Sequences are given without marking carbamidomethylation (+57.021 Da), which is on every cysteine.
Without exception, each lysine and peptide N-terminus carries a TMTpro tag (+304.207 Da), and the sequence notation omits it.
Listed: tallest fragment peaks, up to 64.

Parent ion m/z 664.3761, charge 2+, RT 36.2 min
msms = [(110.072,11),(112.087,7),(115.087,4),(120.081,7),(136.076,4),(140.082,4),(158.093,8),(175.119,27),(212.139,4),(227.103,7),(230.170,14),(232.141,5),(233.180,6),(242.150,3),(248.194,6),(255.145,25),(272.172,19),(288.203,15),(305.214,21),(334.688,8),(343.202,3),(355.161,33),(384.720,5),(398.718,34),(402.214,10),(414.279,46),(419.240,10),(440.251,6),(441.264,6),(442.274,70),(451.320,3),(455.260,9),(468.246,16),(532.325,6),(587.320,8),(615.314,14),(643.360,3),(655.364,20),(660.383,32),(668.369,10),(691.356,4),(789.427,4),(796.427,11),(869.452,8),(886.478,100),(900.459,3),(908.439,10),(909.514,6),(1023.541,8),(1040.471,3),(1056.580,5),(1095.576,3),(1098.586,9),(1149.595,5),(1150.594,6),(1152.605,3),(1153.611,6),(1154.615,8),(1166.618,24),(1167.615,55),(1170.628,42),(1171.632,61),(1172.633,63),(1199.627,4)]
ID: HPEQIFPR
P(correct): 0.99
Mods: only the fixed ones; Formula: C55[13C]7H95N15[15N]2O15; Theoretical neutral mass: 1326.7369 Da; Precursor mass error: +0.6 ppm; Bond coverage: 7 of 7; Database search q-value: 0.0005; From protein: Small ribosomal subunit protein uS9m (MRPS9, P82933); Protein positions: 127-134; Protein's organism: Homo sapiens; Precursor neutral mass: 1326.738 Da; Order taken from the database: none
Ion assignments:
110.072	imm(H)
112.087	imm(R-NH3)
120.081	imm(F)
158.093	y1-NH3
175.119	y1
227.103	int PE
242.150	int QI
255.145	y2-NH3
272.172	y2
305.214	cleaved tag
355.161	int PEQ
398.718	b4(2+)
402.214	y3-NH3
414.279	a1
419.240	y3
442.274	b1
455.260	b5(2+)
468.246	int PEQI
532.325	y4
615.314	int PEQIF
643.360	y5-NH3
660.383	y5
668.369	b3
789.427	y6
796.427	b4
869.452	y7-NH3
886.478	y7
909.514	b5
1056.580	b6

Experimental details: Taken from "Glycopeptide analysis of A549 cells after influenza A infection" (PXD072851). Peptides were produced with trypsin as the protease. The technique used to fragment the peptides was HCD.